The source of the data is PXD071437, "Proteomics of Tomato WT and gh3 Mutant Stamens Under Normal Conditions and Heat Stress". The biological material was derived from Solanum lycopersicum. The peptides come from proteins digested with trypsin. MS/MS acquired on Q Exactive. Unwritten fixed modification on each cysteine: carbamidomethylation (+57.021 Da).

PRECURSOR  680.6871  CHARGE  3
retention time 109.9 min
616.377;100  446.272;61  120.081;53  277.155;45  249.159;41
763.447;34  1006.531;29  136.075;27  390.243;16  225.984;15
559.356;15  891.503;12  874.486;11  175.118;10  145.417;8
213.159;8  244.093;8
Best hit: LYLVMDDLADQFGIGTLR (0.99)
PTMs: none; Error: -0.1 ppm; Explained intensity: 95%; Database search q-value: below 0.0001; Protein match: assimilatory sulfite reductase (ferredoxin) (sir, H6WYS2); Protein positions: 143-160; Species: Solanum lycopersicum; Neutral mass: 2039.039 Da; Residues whose order the peaks leave open: L1-Y2, V4-A9, G15-L17
Fragment assignments: y1 (175.118), y4 (446.272), y5 (559.356), y6 (616.377), y7 (763.447), y8 (891.503), y9 (1006.531), b2 (277.155), b3 (390.243), y8-NH3 (874.486), a2 (249.159), internal LV (213.159), internal DQ (244.093), imm. F (120.081), imm. Y (136.075)